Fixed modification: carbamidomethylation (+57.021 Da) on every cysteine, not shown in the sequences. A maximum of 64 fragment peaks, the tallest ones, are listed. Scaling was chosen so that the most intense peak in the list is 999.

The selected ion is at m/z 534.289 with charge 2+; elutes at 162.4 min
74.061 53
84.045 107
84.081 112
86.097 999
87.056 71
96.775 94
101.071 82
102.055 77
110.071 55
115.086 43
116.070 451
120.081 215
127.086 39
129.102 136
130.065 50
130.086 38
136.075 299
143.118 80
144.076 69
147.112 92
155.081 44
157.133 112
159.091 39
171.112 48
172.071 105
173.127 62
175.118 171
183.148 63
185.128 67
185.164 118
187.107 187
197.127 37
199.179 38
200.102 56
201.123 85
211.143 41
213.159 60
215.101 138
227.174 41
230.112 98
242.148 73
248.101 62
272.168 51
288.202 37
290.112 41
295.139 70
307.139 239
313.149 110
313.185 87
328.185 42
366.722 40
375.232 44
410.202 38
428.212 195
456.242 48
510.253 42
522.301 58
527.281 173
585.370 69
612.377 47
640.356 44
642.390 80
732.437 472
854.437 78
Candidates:
* DVLQAIPTNP	0.99
Backbone bonds with an ion: 7 of 9
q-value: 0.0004
Residues whose order the peaks leave open: D1-V2, P7-T8
Labelled peaks:
ion	m/z
imm(L/I)	86.097
y1	116.070
y4	428.212
a2	187.107
b5	527.281
b2	215.101
y3-H2O	313.149
imm(Q-NH3)	84.045
y2	230.112
internal LQA	313.185
imm(Q)	101.071
imm(N)	87.056
imm(T)	74.061
b4	456.242
b6	640.356
b3	328.185
b5-NH3	510.253
y4-H2O	410.202

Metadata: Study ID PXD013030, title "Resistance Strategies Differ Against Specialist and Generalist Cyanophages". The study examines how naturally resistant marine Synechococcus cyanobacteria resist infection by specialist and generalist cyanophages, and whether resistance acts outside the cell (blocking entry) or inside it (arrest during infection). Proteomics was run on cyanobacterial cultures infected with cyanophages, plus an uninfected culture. Sample details: organism: Synechococcus; treatment: cyanophage infection. Protein digestion was performed with trypsin. MS instrument: Q Exactive | fragmentation: HCD.